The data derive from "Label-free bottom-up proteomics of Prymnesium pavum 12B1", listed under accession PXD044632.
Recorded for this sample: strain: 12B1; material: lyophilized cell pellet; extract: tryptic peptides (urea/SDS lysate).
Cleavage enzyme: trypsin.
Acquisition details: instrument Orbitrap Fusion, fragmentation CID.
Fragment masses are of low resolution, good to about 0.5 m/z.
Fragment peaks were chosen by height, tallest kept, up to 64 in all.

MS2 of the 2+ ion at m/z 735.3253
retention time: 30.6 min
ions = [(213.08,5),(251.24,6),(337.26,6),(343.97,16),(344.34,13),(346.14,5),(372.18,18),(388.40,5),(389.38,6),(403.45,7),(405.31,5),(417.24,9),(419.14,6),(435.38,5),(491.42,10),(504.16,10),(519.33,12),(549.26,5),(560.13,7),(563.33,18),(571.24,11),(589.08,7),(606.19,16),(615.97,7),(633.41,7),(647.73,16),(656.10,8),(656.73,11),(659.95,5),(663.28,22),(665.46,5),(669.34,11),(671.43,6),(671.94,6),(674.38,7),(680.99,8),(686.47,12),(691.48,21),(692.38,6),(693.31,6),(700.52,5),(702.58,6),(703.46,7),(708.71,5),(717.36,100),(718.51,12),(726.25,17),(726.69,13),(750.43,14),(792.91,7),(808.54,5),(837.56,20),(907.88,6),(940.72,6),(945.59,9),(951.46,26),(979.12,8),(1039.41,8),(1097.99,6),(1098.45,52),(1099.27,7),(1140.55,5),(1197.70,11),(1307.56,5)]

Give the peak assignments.
y4 (491.42), y5 (606.19), y6 (663.28), y7 (750.43), y8 (837.56), y9 (951.46), y10 (1098.45), y11 (1197.70), y12++ (656.73), b4 (372.18), b5 (519.33), b6 (633.41), b7-NH3 (703.46), a4 or y3-H2O (344.34), precursor-H2O++ (726.25), y10 M+1 (1099.27)

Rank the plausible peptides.
1. ASNVFNSSGDESQK [confident, 99%]

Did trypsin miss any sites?
It has none.